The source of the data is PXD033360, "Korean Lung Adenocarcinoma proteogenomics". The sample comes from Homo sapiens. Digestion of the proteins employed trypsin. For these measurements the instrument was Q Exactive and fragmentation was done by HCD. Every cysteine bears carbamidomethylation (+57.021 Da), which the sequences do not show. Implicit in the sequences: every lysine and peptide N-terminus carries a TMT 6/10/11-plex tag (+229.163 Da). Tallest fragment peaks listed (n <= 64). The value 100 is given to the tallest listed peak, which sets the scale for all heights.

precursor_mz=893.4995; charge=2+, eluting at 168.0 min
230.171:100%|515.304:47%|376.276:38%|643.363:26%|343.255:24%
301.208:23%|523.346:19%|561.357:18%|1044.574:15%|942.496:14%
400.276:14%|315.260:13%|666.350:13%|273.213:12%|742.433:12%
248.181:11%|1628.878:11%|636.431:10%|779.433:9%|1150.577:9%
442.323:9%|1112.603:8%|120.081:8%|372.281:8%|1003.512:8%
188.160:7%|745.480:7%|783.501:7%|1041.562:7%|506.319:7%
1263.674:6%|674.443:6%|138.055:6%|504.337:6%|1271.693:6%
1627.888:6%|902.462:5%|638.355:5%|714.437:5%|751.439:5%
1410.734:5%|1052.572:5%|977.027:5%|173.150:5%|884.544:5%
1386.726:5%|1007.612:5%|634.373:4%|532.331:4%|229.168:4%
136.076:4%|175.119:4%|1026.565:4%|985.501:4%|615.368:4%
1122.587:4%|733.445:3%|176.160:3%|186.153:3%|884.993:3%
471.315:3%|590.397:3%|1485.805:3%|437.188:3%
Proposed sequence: AVDQVCTFLFK
Estimated probability: 0.99
Mods: only the fixed ones | Formula: C77[13C]8H134N16[15N]2O21S | Calculated monoisotopic mass: 1784.9901 Da | Intensity explained: 63% | Backbone bonds with an ion: 10 of 10 | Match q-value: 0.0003 | Protein: E3 ubiquitin-protein ligase RNF113A (RNF113A, O15541) | Position in protein: 10-20 | Taxon: Homo sapiens
Matched peaks: Imm-F 120.081 | cleaved tag 230.171 | a1 273.213 | b1 301.208 | a2 372.281 | y1 376.276 | b2 400.276 | y2-NH3 506.319 | b3 515.304 | y2 523.346 | a4 615.368 | y3 636.431 | b4 643.363 | a5 714.437 | b5 742.433 | y4 783.501 | y5 884.544 | prec-NH3²⁺ 884.993 | b6 902.462 | b7-H2O 985.501 | b7 1003.512 | y6-H2O 1026.565 | y6 1044.574 | a8 1122.587 | b8 1150.577 | b9 1263.674 | y8 1271.693 | y9 1386.726 | b10 1410.734 | y10 1485.805